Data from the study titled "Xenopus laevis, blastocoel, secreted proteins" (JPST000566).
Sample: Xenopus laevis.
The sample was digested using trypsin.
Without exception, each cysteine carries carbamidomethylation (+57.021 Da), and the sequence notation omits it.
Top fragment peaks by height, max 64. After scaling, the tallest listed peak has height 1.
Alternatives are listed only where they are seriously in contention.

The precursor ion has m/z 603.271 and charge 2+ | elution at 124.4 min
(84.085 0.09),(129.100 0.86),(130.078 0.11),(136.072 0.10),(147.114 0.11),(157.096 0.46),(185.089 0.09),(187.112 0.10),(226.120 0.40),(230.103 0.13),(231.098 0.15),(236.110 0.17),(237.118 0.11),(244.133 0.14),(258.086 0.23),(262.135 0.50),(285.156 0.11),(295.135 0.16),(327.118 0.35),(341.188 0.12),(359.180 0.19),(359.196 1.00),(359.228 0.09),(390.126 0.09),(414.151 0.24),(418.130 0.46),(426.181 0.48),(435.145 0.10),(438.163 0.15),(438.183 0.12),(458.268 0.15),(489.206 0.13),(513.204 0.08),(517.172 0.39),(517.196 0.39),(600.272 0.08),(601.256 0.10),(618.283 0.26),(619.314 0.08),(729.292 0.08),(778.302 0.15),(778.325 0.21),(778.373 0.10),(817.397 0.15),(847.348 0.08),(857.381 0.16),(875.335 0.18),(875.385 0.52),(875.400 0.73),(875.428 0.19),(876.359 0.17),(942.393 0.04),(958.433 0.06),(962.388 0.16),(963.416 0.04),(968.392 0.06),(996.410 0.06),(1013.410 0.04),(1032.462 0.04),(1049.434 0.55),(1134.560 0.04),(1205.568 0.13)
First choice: GVSSPCCVPDK (prob. 99%)
Modified residues: only the fixed ones
Elemental formula: C48H80N14O18S2
Calculated mass: 1204.5216 Da
Intensity explained: 54%
Backbone bonds with an ion: 9 of 10
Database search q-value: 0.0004
From protein: Anti-dorsalizing morphogenetic protein 1 (admp.S, Q91597)
Taxon: Xenopus laevis
Observed mass: 1204.527 Da
Annotation:
* 147.114 = y1
* 262.135 = y2
* 359.196 = y3
* 458.268 = y4
* 618.283 = y5
* 778.325 = y6
* 875.385 = y7
* 438.183 = y7^2
* 962.388 = y8
* 1049.434 = y9
* 157.096 = b2
* 244.133 = b3
* 847.348 = b8
* 341.188 = y3-H2O
* 600.272 = y5-H2O
* 601.256 = y5-NH3
* 857.381 = y7-H2O
* 226.120 = b3-H2O
* 129.100 = a2
* 185.089 = int. SP
* 187.112 = int. VS
* 418.130 = int. PCC
* 517.196 = int. PCCV